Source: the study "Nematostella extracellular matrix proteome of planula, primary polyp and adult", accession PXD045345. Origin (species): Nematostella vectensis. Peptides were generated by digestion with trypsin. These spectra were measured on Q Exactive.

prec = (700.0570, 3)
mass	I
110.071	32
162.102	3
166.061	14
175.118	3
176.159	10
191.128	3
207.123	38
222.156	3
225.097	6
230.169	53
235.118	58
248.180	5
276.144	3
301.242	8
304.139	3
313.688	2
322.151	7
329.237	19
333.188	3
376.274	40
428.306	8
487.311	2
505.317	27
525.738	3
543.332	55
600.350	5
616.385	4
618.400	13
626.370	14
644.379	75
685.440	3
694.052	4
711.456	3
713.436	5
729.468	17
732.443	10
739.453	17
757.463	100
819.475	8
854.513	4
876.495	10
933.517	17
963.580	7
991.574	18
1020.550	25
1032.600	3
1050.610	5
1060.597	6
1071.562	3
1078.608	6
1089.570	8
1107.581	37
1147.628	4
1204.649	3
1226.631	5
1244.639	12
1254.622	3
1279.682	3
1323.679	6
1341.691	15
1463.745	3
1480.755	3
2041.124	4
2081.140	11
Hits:
1) [TMT6plex]-VVDTLPHSSGGSNLEK[TMT6plex] 0.99
Modifications: a TMT 6/10/11-plex tag on the N-terminus and a TMT 6/10/11-plex tag on K16; Chemical formula: C85[13C]8H154N22[15N]2O30; Precursor mass error: +0.9 ppm; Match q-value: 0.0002; Source protein: VWFA domain-containing protein (NEMVEDRAFT_v1g207953, A7S7E3); Residues: 3203-3218; Order not fixed by the main ion series: none
Fragment assignments: 376.274 [y1]; 505.317 [y2]; 618.400 [y3]; 732.443 [y4]; 819.475 [y5]; 876.495 [y6]; 933.517 [y7]; 1020.550 [y8]; 1107.581 [y9]; 1244.639 [y10]; 1341.691 [y11]; 329.237 [b1]; 428.306 [b2]; 543.332 [b3]; 644.379 [b4]; 757.463 [b5]; 854.513 [b6]; 991.574 [b7]; 1078.608 [b8]; 1279.682 [b11]; 1480.755 [b13]; 487.311 [y2-H2O]; 1089.570 [y9-H2O]; 1226.631 [y10-H2O]; 1323.679 [y11-H2O]; 626.370 [b4-H2O]; 739.453 [b5-H2O]; 1060.597 [b8-H2O]; 1147.628 [b9-H2O]; 1204.649 [b10-H2O]; 301.242 [a1]; 616.385 [a4]; 729.468 [a5]; 963.580 [a7]; 1050.610 [a8]; 694.052 [precursor-H2O+++]; 207.123 [int. PH-CO]; 225.097 [int. HS]; 235.118 [int. PH]; 304.139 [int. PHS-H2O]; 322.151 [int. PHS]; 110.071 [H immonium]; 230.169 [tag ion]